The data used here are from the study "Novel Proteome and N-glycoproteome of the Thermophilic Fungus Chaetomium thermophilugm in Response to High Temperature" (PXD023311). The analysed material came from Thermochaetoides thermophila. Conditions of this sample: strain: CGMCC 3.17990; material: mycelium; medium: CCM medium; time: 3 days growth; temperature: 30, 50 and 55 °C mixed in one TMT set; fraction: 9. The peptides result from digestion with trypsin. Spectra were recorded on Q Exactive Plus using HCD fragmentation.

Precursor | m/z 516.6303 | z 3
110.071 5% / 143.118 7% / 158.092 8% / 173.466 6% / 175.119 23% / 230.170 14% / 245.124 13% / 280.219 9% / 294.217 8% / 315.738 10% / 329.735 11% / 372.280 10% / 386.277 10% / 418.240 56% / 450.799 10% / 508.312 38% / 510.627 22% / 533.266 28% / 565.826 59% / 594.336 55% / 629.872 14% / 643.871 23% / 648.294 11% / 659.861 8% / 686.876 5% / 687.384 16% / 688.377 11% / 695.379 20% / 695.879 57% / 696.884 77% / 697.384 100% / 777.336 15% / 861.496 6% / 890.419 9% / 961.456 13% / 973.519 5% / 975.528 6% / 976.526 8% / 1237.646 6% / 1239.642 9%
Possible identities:
1. (+229.16)-K(+229.16)ALEDDGVSR (near certain, 99%)
Modifications: a TMT 6/10/11-plex tag on the N-terminus and a TMT 6/10/11-plex tag on K1; Theoretical neutral mass: 1546.8721 Da; Backbone bonds with an ion: 9 of 9
Explained peaks: y1 at 175.119, y4 at 418.240, y5 at 533.266, y6 at 648.294, y7 at 777.336, y8 at 890.419, y9 at 961.456, b1^2 at 294.217, b2^2 at 329.735, b3^2 at 386.277, b4^2 at 450.799, b5^2 at 508.312, b6^2 at 565.826, b7^2 at 594.336, b8^2 at 643.871, b9^2 at 687.384, y1-NH3 at 158.092, y2-NH3 at 245.124, precursor-H2O^3 at 510.627, cleaved tag at 230.170